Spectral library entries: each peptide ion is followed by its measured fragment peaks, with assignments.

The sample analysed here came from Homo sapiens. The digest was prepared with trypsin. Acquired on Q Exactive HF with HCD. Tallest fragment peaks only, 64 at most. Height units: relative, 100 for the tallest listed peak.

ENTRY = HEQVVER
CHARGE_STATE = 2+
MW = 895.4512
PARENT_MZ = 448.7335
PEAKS
- 101.072|9 [Imm-Q]
- 102.056|7 [Imm-E]
- 110.072|100 [Imm-H]
- 112.088|7 [Imm-R-NH3]
- 115.087|19
- 129.066|10
- 129.103|26
- 130.087|13
- 136.076|18
- 138.067|6
- 143.082|13
- 143.118|7
- 147.113|27
- 158.093|8 [y(1)-NH3]
- 169.062|4
- 171.077|12
- 171.114|5
- 173.093|4
- 175.120|53 [y(1)]
- 189.088|11
- 197.129|5
- 201.124|7 [int VE-CO]
- 217.082|7
- 218.152|5
- 221.105|6
- 229.118|6 [int VE]
- 234.146|9
- 239.115|19 [a(2)]
- 242.151|5
- 249.100|10 [b(2)-H2O]
- 258.146|11
- 262.152|9
- 263.108|6
- 267.110|27 [b(2)]
- 274.189|6
- 276.158|8
- 318.666|5
- 320.173|4
- 354.178|8
- 377.157|8 [b(3)-H2O]
- 377.206|14
- 403.234|6 [y(3)]
- 411.248|6
- 412.725|5
- 430.233|6
- 430.724|6
- 431.216|8
- 439.221|6
- 494.240|5 [b(4)]
- 502.301|10 [y(4)]
- 525.292|19
- 553.267|7
- 612.350|6 [y(5)-H2O]
- 613.333|7 [y(5)-NH3]
- 630.360|41 [y(5)]
- 637.318|4
- 654.335|32
- 663.310|5
- 664.299|13
- 681.323|10
- 711.307|6
- 753.404|18
- 759.402|54 [y(6)]
- 796.349|14
Conf.: 99%